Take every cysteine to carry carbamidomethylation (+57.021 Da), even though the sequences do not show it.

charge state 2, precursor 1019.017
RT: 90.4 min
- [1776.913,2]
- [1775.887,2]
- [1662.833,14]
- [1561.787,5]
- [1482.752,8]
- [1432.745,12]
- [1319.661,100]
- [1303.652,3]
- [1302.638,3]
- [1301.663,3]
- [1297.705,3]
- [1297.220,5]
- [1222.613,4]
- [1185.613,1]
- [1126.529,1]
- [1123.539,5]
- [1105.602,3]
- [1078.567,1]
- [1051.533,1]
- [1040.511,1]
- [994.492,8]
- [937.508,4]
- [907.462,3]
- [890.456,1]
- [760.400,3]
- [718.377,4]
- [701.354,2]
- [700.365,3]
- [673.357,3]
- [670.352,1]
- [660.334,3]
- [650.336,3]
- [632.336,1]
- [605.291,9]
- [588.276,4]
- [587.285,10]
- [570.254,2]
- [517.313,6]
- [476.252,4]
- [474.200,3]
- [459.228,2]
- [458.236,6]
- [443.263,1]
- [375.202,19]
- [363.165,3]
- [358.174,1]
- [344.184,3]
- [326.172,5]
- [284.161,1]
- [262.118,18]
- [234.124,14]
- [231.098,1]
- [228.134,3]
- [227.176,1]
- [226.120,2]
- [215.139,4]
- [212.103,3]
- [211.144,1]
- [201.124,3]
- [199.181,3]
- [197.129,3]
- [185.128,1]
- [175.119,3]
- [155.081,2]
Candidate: NFITELPVESFQN[+0.9840]ATGLR
Certainty: probable, 95%
Chemical formula: C91H141N23O30 | Calculated mass: 2036.0215 Da | Backbone bonds with an ion: 13 of 17 | Protein match: Prolargin (PRELP, P51888) | Taxon: Homo sapiens | Observed mass: 2036.019 Da | Residues whose order the peaks leave open: N1-F2, A14-L17
Fragment assignments: 175.119 (y1); 517.313 (y5); 632.336 (y6); 760.400 (y7); 907.462 (y8); 994.492 (y9); 1123.539 (y10); 1222.613 (y11); 1319.661 (y12); 660.334 (y12(2+)); 1432.745 (y13); 1561.787 (y14); 1662.833 (y15); 262.118 (b2); 375.202 (b3); 476.252 (b4); 605.291 (b5); 718.377 (b6); 1301.663 (y12-H2O); 1302.638 (y12-NH3); 358.174 (b3-NH3); 458.236 (b4-H2O); 459.228 (b4-NH3); 587.285 (b5-H2O); 700.365 (b6-H2O); 701.354 (b6-NH3); 234.124 (a2); 197.129 (int(PV)); 211.144 (int(LP)); 215.139 (int(IT)); 231.098 (int(TE)); 326.172 (int(PVE)); 344.184 (int(ITE)); 363.165 (int(SFQ)); 1303.652 (y12-NH3 M+1)

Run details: This sample is of Homo sapiens origin. The sample: material: lung tissue; clinical group: adjacent non-malignant lung tissue; method: nanoLC-MS/MS, Q Exactive Plus, data-dependent, label-free. How were the ions fragmented? By HCD.